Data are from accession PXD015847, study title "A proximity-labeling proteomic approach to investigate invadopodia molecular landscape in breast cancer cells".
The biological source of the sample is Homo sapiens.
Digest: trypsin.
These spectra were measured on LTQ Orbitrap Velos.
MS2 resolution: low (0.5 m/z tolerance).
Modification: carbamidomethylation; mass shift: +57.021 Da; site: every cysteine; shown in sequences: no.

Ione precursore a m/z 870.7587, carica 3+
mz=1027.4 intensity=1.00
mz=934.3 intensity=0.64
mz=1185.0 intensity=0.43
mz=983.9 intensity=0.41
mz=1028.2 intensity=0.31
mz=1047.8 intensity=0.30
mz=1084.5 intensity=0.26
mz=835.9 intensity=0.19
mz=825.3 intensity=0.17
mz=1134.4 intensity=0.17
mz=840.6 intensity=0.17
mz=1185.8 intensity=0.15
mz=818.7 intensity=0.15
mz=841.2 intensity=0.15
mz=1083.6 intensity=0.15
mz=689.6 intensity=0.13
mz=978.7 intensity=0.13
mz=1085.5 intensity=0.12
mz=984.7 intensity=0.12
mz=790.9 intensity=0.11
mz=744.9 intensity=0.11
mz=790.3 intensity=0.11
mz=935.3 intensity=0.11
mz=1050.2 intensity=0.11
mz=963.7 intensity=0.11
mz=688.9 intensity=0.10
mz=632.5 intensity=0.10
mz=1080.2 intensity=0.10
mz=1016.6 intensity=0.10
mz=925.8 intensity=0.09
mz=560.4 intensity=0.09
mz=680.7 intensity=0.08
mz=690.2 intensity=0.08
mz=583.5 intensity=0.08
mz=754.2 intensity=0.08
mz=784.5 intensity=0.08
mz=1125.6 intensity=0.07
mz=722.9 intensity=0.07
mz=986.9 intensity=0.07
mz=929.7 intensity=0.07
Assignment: LETTLSVCAEEPDHGQLFTHLGR
P(correct): 0.99
Close rivals: none
Modifications: only the fixed ones
Calculated mass: 2609.2544 Da
Precursor error: -0.0 ppm
Bond coverage: 9 of 22
Measured neutral mass: 2609.254 Da
Ion assignments:
689.6  y12(2+)
754.2  y13(2+)
818.7  y14(2+)
934.3  y16(2+)
983.9  y17(2+)
1027.4  y18(2+)
1083.6  y19(2+)
722.9  y19(3+)
1134.4  y20(2+)
1185.0  y21(2+)
790.3  y21(3+)